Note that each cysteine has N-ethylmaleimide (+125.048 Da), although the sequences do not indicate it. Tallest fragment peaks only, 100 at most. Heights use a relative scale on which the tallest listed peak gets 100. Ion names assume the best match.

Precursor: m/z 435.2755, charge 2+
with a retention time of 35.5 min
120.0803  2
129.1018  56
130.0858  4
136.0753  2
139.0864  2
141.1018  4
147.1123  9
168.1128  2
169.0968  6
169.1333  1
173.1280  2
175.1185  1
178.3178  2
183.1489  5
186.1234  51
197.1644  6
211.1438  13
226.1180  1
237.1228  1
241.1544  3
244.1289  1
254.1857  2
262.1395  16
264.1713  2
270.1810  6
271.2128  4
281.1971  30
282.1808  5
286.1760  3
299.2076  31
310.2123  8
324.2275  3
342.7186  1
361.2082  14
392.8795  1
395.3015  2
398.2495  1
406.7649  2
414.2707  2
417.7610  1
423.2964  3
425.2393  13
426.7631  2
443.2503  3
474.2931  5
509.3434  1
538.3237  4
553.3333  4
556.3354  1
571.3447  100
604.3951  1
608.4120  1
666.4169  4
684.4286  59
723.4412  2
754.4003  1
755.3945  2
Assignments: y(1) 147.1123; y(2) 262.1395; y(3) 361.2082; y(4) 474.2931; y(5) 571.3447; y(5)^2+ 286.1760; y(6) 684.4286; y(6)^2+ 342.7186; y(7)^2+ 406.7649; b(2) 186.1234; b(3) 299.2076; b(5) 509.3434; b(6) 608.4120; b(7) 723.4412; y(1)-18 129.1018; y(1)-17 130.0858; y(2)-18 244.1289; y(5)-18 553.3333; y(6)-18 666.4169; y(7)-17^2+ 398.2495; b(2)-18 168.1128; b(2)-17 169.0968; b(3)-18 281.1971; b(3)-17 282.1808; a(3) 271.2128; precursor-17^2+ 426.7631; internal-LP-28 183.1489; internal-LP 211.1438; internal-PLV 310.2123; internal-LPL 324.2275; internal-LPLV 423.2964; internal-PLVD 425.2393
Interpretation: GKLPLVDK
Posterior probability: 95%
Other possibilities: none close
Elemental formula: C40H72N10O11 | Calculated mass: 868.5382 Da | Error: -2.0 ppm | Observed mass: 868.536 Da

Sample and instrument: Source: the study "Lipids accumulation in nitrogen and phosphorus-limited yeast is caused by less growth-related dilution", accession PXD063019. The study covers Yarrowia lipolytica and Rhodotorula toruloides. Conditions of this sample: strain: IFO0880; material: cells; method: label-free data-dependent acquisition, Orbitrap Fusion Lumos. Proteins were subjected to digestion with trypsin. Dissociation method: HCD.